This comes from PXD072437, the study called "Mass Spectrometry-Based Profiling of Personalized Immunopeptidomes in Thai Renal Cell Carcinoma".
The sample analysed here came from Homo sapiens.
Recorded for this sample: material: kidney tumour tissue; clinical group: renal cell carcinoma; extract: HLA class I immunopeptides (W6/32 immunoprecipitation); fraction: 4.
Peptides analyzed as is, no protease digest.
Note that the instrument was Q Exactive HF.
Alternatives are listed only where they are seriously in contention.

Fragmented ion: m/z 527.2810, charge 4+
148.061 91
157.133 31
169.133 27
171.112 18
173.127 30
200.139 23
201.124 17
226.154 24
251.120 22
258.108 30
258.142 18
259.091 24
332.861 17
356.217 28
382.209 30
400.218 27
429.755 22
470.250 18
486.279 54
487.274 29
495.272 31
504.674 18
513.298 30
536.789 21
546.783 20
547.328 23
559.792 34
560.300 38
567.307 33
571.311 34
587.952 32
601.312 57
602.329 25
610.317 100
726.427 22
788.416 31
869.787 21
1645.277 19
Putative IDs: {"SRKNPKFMETVAEKALQE": 0.90}
Mods: none
Theoretical neutral mass: 2105.0939 Da
Mass error: +0.5 ppm
Share of listed intensity explained: 58%
Backbone bonds with an ion: 8 of 17
Taxon: Homo sapiens
Neutral mass: 2105.095 Da
Residues whose order the peaks leave open: S1-N4, P5-K6, A12-Q17
Fragment annotation: [(148.061, "y1"), (171.112, "internal-VA"), (173.127, "internal-TV-CO"), (200.139, "internal-KA"), (201.124, "internal-TV"), (226.154, "internal-PK"), (258.108, "y2-H2O"), (259.091, "y2-NH3"), (356.217, "b6²⁺"), (400.218, "internal-AEKA"), (429.755, "b7²⁺"), (486.279, "b4"), (495.272, "b8²⁺"), (559.792, "b9²⁺"), (571.311, "y5-NH3"), (601.312, "b10-H2O²⁺"), (610.317, "b10²⁺"), (788.416, "y7")]